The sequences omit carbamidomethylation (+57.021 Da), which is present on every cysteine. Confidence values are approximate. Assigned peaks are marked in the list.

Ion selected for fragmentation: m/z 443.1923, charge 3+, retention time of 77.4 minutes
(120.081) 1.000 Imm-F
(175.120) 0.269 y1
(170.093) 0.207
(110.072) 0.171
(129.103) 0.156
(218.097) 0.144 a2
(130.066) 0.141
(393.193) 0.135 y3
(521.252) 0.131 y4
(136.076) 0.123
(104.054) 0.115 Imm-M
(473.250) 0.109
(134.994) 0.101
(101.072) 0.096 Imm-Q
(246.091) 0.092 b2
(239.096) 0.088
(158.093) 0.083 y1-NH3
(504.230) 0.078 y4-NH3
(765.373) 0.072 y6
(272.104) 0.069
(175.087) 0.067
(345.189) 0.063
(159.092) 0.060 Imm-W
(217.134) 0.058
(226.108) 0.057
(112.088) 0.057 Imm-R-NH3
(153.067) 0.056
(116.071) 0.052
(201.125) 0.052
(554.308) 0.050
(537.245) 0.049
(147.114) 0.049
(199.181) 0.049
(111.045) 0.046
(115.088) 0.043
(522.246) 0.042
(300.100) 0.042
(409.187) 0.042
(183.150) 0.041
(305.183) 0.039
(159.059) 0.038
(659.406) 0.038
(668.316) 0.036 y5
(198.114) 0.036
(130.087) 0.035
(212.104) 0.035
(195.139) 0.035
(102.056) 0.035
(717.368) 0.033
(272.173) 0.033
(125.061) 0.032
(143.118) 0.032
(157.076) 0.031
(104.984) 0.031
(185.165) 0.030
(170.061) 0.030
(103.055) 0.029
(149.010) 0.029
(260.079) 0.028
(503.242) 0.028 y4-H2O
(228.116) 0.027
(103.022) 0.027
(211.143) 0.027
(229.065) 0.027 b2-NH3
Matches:
* NMW[+15.9949]DPFQSMR - good, 85%
* NM[+15.9949]WDPFQSMR - speculative, 10%
The fragments leave the site open.
Modifications: oxidation on W3
Monoisotopic mass: 1326.5485 Da
Bond coverage: 6 of 9
Neutral mass: 1326.555 Da
Residues whose order the peaks leave open: N1-M2, W3-D4, S8-M9

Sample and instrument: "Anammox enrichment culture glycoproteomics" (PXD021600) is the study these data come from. The study covers Candidatus Kuenenia stuttgartensis and Candidatus Brocadia sapporoensis. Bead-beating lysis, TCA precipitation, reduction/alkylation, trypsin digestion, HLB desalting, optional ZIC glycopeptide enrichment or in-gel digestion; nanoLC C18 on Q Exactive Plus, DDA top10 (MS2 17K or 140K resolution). The sample: material: enrichment culture biomass. Proteins were cut into peptides with trypsin. These are HCD spectra.